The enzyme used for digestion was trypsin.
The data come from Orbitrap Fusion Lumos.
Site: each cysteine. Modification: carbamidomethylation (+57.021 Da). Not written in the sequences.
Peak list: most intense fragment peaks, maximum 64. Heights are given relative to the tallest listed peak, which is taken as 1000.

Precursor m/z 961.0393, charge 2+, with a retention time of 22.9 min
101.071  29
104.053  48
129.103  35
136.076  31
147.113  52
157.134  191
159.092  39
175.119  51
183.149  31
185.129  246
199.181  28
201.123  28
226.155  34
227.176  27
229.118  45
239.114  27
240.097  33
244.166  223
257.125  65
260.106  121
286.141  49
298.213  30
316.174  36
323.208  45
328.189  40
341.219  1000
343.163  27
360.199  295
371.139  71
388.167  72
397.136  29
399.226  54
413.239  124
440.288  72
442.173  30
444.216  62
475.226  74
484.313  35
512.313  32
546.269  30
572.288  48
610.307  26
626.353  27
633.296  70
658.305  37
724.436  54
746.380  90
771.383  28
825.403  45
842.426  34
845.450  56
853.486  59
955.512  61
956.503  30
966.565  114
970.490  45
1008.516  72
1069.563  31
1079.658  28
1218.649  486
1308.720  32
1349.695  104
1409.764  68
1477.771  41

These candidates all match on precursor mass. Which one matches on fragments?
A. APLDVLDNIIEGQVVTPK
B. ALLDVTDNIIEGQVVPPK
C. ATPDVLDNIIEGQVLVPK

B
The matched b and y ions number 3 for A, 16 for B and 2 for C.

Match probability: 0.99
Labelled peaks:
- y1, 147.113
- y2, 244.166
- y3, 341.219
- y4, 440.288
- y7, 724.436
- y8, 853.486
- y9, 966.565
- y10, 1079.658
- y12, 1308.720
- y13, 1409.764
- b2, 185.129
- b3, 298.213
- b4, 413.239
- b5, 512.313
- b8, 842.426
- b9, 955.512
- y1-H2O, 129.103
- y2-H2O, 226.155
- y3-H2O, 323.208
- b8-NH3, 825.403
- a2, 157.134
- a5, 484.313
- internal LL-CO, 199.181
- internal VT, 201.123
- internal LL, 227.176
- internal LD, 229.118
- internal LDV, 328.189
- internal DNI, 343.163
- Imm-Q, 101.071